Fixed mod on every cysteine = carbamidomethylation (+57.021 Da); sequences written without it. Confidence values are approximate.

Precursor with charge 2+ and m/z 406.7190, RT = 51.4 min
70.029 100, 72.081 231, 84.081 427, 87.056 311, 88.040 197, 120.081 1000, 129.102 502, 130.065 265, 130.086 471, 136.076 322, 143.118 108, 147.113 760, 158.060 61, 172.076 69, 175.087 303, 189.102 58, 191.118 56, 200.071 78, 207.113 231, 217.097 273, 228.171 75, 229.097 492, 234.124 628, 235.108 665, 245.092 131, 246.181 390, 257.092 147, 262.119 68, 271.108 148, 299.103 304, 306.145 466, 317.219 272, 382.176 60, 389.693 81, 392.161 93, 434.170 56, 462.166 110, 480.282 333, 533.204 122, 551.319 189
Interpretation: NFAYAVK 99%
Theoretical neutral mass: 811.4228 Da
Matched intensity: 71%
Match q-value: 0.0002
Source protein: Large ribosomal subunit protein uL10 (rplJ, P66048)
Residues: 149-155
Precursor neutral mass: 811.423 Da
Order not shown by the fragments: N1-F2
Identified fragments:
mz,ion
120.081,imm F
147.113,y_1
235.108,internal AY
234.124,a_2
129.102,y_1-H2O
130.086,y_1-NH3
306.145,internal AYA
84.081,imm K-NH3
246.181,y_2
480.282,y_4
136.076,imm Y
87.056,a_1
317.219,y_3
207.113,internal AY-CO
72.081,imm V
551.319,y_5
245.092,b_2-NH3
228.171,y_2-H2O
262.119,b_2
382.176,internal FAY

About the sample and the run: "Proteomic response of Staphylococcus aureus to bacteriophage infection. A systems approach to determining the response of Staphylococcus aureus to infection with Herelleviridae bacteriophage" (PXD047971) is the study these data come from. Sample origin: Staphylococcus aureus. Sample conditions: strain: SA191REV (sequence type 239); material: cells; medium: LB. Protein cleavage by trypsin. Recorded on Q Exactive HF.